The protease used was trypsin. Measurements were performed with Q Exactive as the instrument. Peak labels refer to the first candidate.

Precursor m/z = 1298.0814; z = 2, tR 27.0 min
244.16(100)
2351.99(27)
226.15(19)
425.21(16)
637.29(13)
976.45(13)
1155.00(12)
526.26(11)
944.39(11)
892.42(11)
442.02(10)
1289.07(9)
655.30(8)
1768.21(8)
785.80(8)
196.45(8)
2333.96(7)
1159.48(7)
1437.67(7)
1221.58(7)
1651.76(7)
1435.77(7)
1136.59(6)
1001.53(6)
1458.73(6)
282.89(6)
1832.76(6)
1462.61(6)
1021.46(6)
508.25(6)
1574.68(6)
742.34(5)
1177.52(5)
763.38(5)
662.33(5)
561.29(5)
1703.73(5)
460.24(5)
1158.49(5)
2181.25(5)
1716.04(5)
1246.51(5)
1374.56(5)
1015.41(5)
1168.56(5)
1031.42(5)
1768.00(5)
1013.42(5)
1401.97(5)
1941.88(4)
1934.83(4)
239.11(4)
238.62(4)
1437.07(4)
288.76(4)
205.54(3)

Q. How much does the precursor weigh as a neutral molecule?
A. 2594.148 Da. Working: subtract the proton mass 1.00728 from the m/z, then multiply by 2.

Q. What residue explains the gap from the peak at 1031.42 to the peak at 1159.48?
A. Subtraction gives 128.06, which matches the residue mass of glutamine (Q) (128.06).

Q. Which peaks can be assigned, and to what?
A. {"y2+": 244.16, "y4+": 460.24, "y5+": 561.29, "y6+": 662.33, "y7+": 763.38, "y8+": 892.42, "y9+": 1021.46, "y11+": 1221.58, "y15+": 1651.76, "b4+": 425.21, "b5+": 526.26, "b6+": 655.30, "b7+": 742.34, "b9+": 944.39, "b10+": 1031.42, "b11+": 1159.48, "b12+": 1246.51, "b13+": 1374.56, "b15+": 1574.68, "b16+": 1703.73, "b17+": 1832.76, "b22+": 2351.99, "y2-H2O+": 226.15, "b5-H2O+": 508.25, "b6-H2O+": 637.29, "b10-H2O+": 1013.42, "b22-H2O+": 2333.96, "precursor-H2O++": 1289.07, "internal HT": 239.11}

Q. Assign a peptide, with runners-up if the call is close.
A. STVHTESSDSQSQSIEETTTTDPK - 99%

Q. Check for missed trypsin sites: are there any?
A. Missed cleavages: none.

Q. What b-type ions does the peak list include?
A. b4, b5, b6, b7, b9, b10, b11, b12, b13, b15, b16, b17 and b22.

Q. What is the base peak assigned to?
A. m/z: 244.16 | Ion: y2+ | Description: the last 2 residues (PK), charge 1+

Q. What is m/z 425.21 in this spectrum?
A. m/z 425.21 is due to b4+, that is, the first 4 residues (STVH), charge 1+.